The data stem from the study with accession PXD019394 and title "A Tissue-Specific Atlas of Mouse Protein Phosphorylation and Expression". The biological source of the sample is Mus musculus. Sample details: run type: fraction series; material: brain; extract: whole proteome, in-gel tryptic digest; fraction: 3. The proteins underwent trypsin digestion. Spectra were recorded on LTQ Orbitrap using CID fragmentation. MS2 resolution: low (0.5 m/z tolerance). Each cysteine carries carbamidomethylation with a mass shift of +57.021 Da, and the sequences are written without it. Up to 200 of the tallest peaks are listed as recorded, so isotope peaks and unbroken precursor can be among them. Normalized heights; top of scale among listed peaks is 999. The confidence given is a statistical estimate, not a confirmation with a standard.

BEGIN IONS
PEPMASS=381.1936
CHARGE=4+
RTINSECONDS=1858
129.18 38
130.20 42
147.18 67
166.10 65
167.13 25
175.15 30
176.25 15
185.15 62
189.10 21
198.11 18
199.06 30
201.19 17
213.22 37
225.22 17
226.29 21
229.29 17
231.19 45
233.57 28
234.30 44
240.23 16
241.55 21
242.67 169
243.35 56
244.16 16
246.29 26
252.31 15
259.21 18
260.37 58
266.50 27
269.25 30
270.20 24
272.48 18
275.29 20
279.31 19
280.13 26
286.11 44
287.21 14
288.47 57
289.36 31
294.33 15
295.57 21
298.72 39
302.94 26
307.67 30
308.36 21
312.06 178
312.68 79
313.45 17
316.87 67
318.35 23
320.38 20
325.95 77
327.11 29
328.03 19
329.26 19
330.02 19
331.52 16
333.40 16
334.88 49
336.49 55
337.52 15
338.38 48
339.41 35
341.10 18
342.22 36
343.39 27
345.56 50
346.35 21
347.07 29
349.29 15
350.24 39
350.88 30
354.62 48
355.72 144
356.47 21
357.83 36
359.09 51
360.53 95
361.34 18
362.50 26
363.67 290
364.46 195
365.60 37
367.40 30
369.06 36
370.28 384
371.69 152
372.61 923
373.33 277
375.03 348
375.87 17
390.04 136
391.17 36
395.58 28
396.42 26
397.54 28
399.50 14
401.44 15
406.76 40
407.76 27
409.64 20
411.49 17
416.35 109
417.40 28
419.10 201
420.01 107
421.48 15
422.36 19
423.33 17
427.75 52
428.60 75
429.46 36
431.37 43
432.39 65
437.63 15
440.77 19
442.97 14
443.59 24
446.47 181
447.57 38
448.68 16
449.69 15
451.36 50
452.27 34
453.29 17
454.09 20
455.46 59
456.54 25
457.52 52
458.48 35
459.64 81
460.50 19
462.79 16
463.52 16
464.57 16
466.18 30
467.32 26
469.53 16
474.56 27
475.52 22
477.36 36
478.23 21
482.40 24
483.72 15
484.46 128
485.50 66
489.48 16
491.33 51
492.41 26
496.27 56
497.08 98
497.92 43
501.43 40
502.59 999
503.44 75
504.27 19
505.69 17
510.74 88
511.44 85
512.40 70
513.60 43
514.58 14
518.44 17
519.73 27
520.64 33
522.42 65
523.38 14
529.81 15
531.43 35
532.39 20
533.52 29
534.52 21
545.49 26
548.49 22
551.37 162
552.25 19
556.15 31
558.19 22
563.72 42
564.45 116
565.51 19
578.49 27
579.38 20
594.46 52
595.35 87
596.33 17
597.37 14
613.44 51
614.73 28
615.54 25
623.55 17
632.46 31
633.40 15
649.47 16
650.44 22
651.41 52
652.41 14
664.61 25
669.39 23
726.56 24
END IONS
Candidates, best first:
* QEHCIQLESHLK 99%
Modified residues: only the fixed ones
Molecular formula: C64H104N20O21S
Calculated mass: 1520.7406 Da
Error: +3.1 ppm
Bonds covered: 3 of 11
Protein: Early endosome antigen 1 (Eea1, Q8BL66)
Species: Mus musculus
Precursor neutral mass: 1520.745 Da
Marked peaks: 363.67 = y(6)(2+) | 446.47 = b(7)-H2O(2+) | 242.67 = y(4)(2+) | 484.46 = y(8)(2+) or y(4) | 564.45 = y(9)(2+) | 510.74 = b(8)-H2O(2+) | 595.35 = y(5)-H2O | 596.33 = y(5)-H2O isotope